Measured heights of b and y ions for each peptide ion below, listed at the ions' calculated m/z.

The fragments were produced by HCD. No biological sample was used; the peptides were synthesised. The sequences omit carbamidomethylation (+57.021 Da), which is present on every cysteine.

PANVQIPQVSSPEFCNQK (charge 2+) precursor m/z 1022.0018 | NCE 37
147.113 1 y(1)
169.097 24 b(2)
275.171 4 y(2)
283.140 100 b(3)
382.208 52 b(4)
389.214 12 y(3)
510.267 44 b(5)
549.245 18 y(4)
623.351 8 b(6)
696.313 19 y(5)
825.356 3 y(6)
922.409 43 y(7)
1009.441 12 y(8)
1096.473 14 y(9)
1195.541 6 y(10)
1420.653 29 y(12)

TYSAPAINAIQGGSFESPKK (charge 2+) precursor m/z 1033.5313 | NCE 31
147.113 7 y(1)
265.118 53 b(2)
275.208 5 y(2)
352.150 31 b(3)
372.261 33 y(3)
423.187 10 b(4)
459.293 29 y(4)
520.240 3 b(5)
588.335 8 y(5)
591.277 9 b(6)
624.833 3 y(12)++
681.854 5 y(13)++
704.361 6 b(7)
735.404 6 y(6)
738.396 9 y(14)++
822.436 100 y(7)
822.441 100 y(16)++
857.960 22 y(17)++
879.457 12 y(8)
889.441 4 b(9)
901.476 16 y(18)++
936.479 61 y(9)
1002.525 6 b(10)
1064.537 48 y(10)
1177.621 39 y(11)
1248.658 35 y(12)
1362.701 77 y(13)
1475.785 20 y(14)
1546.822 10 y(15)
1643.875 72 y(16)
1714.912 3 y(17)
1801.944 5 y(18)

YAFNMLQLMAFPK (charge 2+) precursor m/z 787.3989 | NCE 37
147.113 15 y(1)
235.108 53 b(2)
244.166 100 y(2)
382.176 7 b(3)
391.234 37 y(3)
462.271 18 y(4)
496.219 5 b(4)
593.312 20 y(5)
627.260 7 b(5)
706.396 18 y(6)
740.344 2 b(6)
834.454 21 y(7)
947.538 24 y(8)
981.486 1 b(8)
1078.579 10 y(9)
1192.622 9 y(10)
1339.690 3 y(11)
1410.727 1 y(12)

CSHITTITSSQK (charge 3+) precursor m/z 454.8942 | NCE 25
147.113 3 y(1)
193.068 1 b(3)++
225.121 62 y(4)++
248.070 1 b(2)
249.610 1 b(4)++
275.171 3 y(2)
275.645 12 y(5)++
300.134 7 b(5)++
332.187 3 y(6)++
350.658 4 b(6)++
362.203 10 y(3)
382.711 1 y(7)++
385.129 7 b(3)
407.200 2 b(7)++
449.235 23 y(4)
457.724 5 b(8)++
498.213 7 b(4)
550.283 100 y(5)
599.261 6 b(5)
601.822 1 y(11)++
663.367 12 y(6)
700.308 28 b(6)
764.415 5 y(7)
813.392 5 b(7)

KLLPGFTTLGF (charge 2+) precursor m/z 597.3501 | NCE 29
166.086 87 y(1)
223.108 96 y(2)
242.186 7 b(2)
336.192 13 y(3)
355.270 95 b(3)
429.758 5 b(8)++
437.239 4 y(4)
452.323 3 b(4)
486.300 3 b(9)++
509.345 4 b(5)
514.811 8 b(10)++
538.287 8 y(5)
656.413 14 b(6)
757.461 10 b(7)
839.430 100 y(8)
858.508 39 b(8)
952.514 5 y(9)
971.592 60 b(9)
1028.614 37 b(10)

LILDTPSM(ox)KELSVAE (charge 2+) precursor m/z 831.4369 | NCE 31
148.060 25 y(1)
219.098 61 y(2)
227.175 100 b(2)
318.166 6 y(3)
340.259 14 b(3)
405.198 5 y(4)
455.286 15 b(4)
508.278 1 b(9)++
518.282 1 y(5)
553.774 8 y(10)++
556.334 18 b(5)
572.800 9 b(10)++
604.297 4 y(11)++
653.387 1 b(6)
672.858 6 b(12)++
722.392 1 b(13)++
757.910 1 b(14)++
775.420 5 y(7)
887.454 2 b(8)
922.455 1 y(8)
1009.487 2 y(9)
1015.549 1 b(9)
1106.540 26 y(10)
1144.592 8 b(10)
1207.588 8 y(11)
1257.676 7 b(11)
1322.614 8 y(12)
1344.708 8 b(12)
1435.698 7 y(13)
1443.776 3 b(13)

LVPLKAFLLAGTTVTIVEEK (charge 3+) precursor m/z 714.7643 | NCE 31
147.113 36 y(1)
213.160 70 b(2)
405.198 11 y(3)
504.266 35 y(4)
617.350 26 y(5)
687.398 14 y(13)++
718.398 100 y(6)
817.467 60 y(7)
918.514 52 y(8)
965.567 76 y(18)++
1076.583 65 y(10)
1147.620 44 y(11)

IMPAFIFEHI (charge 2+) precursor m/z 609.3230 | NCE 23
132.102 1 y(1)
245.132 14 b(2)
487.261 100 y(8)++
545.272 3 y(4)
552.781 4 y(9)++
658.356 2 y(5)
805.424 8 y(6)
876.461 2 y(7)
973.514 49 y(8)

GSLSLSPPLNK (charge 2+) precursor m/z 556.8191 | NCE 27
145.061 3 b(2)
147.113 3 y(1)
258.145 6 b(3)
261.156 7 y(2)
284.676 1 y(5)++
345.177 17 b(4)
374.240 1 y(3)
384.734 2 y(7)++
428.250 1 y(8)++
458.261 6 b(5)
471.293 8 y(4)
484.792 4 y(9)++
545.293 5 b(6)
568.345 89 y(5)
655.377 100 y(6)
768.461 33 y(7)
852.483 1 b(9)
855.493 52 y(8)
966.525 1 b(10)
968.578 3 y(9)